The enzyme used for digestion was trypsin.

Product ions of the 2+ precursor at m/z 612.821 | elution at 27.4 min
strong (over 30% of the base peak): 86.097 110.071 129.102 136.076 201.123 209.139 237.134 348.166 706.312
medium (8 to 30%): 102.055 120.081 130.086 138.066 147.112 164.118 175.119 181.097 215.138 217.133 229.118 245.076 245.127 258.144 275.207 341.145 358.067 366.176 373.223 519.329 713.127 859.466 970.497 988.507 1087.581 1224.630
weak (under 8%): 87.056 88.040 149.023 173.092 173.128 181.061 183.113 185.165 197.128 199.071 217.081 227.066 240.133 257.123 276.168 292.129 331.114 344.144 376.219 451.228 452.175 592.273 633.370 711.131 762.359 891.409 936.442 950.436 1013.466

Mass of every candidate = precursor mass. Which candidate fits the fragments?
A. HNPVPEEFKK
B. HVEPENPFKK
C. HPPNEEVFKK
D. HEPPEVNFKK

Candidate B, HVEPENPFKK. Matched b and y ions per candidate: 4 for A, 12 for B, 4 for C and 4 for D.

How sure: confident, 99%
Explained peaks: 87.056 (Imm-N) | 102.055 (Imm-E) | 110.071 (Imm-H) | 120.081 (Imm-F) | 129.102 (y1-18) | 130.086 (y1-17) | 147.112 (y1) | 201.123 (int. VE-28) | 209.139 (a2) | 217.133 (int. PF-28) | 229.118 (int. VE) | 237.134 (b2) | 245.127 (int. PF) | 275.207 (y2) | 276.168 (int. FK) | 341.145 (int. PEN) | 348.166 (b3-18) | 366.176 (b3) | 373.223 (int. PFK) | 519.329 (y4) | 592.273 (b5) | 633.370 (y5) | 706.312 (b6) | 859.466 (y7) | 950.436 (b8) | 970.497 (y8-18) | 988.507 (y8) | 1087.581 (y9) | 1224.630 (p)